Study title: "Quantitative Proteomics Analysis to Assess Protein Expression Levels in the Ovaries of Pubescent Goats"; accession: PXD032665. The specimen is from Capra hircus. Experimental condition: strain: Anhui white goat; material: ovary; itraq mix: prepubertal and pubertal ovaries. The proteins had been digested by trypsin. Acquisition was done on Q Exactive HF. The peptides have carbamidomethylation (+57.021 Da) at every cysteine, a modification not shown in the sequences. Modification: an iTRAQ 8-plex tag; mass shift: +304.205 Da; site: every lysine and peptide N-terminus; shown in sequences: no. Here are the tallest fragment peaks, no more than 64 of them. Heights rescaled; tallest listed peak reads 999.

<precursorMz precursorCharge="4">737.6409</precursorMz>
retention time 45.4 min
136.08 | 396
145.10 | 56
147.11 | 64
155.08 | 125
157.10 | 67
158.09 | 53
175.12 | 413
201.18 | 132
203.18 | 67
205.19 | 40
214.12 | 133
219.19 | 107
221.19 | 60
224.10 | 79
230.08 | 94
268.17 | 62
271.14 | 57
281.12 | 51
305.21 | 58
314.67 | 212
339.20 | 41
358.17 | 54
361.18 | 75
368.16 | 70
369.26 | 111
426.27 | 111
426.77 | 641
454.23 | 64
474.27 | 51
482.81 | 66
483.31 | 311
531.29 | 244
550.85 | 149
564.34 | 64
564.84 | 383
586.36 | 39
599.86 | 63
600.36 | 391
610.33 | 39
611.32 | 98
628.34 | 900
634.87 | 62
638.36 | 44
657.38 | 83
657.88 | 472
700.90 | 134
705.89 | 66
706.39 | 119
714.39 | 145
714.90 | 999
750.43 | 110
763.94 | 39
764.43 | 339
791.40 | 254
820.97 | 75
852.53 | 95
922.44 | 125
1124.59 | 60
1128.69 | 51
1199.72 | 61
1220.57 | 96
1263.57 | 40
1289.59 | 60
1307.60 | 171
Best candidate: no confident match
Precursor neutral mass: 2946.534 Da